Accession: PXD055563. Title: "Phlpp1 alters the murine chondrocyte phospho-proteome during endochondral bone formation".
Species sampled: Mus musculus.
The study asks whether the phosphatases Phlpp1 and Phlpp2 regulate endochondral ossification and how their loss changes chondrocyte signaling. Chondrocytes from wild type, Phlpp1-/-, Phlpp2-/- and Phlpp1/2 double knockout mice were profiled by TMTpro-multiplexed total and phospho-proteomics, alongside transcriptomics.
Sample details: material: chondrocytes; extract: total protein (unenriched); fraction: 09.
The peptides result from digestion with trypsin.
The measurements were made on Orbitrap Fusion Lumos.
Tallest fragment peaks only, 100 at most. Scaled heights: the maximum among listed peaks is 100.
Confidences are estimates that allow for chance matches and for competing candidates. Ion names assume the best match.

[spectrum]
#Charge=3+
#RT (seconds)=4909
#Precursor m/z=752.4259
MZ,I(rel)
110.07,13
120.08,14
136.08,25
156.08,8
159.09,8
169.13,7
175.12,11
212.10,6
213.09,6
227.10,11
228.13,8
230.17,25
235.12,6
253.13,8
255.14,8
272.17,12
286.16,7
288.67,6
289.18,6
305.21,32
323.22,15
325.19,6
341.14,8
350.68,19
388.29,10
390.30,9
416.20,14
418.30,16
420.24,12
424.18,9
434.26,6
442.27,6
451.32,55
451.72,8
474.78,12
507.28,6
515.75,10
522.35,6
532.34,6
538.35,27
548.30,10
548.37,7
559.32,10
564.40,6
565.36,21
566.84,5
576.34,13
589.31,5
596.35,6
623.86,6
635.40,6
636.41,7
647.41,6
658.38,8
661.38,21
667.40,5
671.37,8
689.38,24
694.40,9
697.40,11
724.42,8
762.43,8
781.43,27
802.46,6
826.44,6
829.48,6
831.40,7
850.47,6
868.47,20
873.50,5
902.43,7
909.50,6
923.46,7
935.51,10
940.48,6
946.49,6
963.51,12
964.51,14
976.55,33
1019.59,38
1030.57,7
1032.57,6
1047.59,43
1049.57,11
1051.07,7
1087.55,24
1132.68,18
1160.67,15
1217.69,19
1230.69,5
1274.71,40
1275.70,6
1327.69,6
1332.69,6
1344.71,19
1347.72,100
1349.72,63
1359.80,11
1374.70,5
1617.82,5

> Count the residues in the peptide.
The peptide has 17 residues.

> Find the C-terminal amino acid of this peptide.
Lysine (K)

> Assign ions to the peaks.
451.32 [y1]; 538.35 [y2]; 667.40 [y3]; 724.42 [y4]; 781.43 [y5]; 868.47 [y6]; 548.30 [y9^2]; 576.34 [b2]; 288.67 [b2^2]; 829.48 [b5]; 976.55 [b6]; 1047.59 [b7]; 1160.67 [b8]; 1217.69 [b9]; 1274.71 [b10]; 694.40 [b11^2]; 559.32 [b2-NH3]; 658.38 [b3-NH3]; 1030.57 [b7-NH3]; 647.41 [a3]; 1019.59 [a7]; 1132.68 [a8]; 228.13 [int(IGG)]; 120.08 [imm F]; 305.21 [cleaved tag]

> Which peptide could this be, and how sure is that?
[+304.2071]-RDVPGFAIGGLSGGESK[+304.2071] (confidence 98%)

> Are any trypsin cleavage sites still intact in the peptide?
It contains 1, located after R1.